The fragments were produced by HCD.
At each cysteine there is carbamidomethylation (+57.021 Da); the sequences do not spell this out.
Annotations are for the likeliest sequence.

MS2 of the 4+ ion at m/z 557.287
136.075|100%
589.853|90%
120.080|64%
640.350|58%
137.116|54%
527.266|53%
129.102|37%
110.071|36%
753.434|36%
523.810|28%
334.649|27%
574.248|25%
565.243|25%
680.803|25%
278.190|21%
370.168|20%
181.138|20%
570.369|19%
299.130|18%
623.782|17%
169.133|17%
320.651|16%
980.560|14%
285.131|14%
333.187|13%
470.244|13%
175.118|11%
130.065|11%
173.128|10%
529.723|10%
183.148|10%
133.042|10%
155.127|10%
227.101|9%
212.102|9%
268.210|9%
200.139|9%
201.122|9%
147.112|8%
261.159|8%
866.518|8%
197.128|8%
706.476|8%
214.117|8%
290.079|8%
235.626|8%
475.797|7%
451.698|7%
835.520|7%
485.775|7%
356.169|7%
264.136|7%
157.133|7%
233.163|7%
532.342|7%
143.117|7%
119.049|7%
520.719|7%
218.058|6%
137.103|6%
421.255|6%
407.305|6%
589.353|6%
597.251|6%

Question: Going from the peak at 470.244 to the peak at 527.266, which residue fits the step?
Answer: The gap equals 57.022 and corresponds to glycine (G), which has a residue mass of 57.021.

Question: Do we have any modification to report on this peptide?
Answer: Modifications to report: none.

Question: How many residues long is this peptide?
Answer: Number of residues: 22.

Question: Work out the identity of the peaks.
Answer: Y immonium at 136.075, y(6) at 640.350, y(5) at 527.266, H immonium at 110.071, y(7) at 753.434, b(7)^2 at 334.649, b(12)^2 at 574.248, b(12)-18^2 at 565.243, b(14)^2 at 680.803, b(8)^2 at 370.168, b(6)^2 at 299.130, b(13)^2 at 623.782, y(9) at 980.560, y(3) at 333.187, y(4) at 470.244, y(1) at 175.118, b(11)-18^2 at 529.723, a(1) at 133.042, y(8) at 866.518, VN internal at 214.117, y(4)^2 at 235.626, b(9)^2 at 451.698, y(5)^2 at 264.136, b(2) at 218.058, LLGH internal at 421.255, b(6) at 597.251

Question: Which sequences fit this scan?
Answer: CGKGGHAAYSSAVNILLGHGTR - 99%

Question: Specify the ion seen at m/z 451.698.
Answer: m/z: 451.698 | Ion: b(9)^2 | Description: the first 9 residues (CGKGGHAAY), charge 2+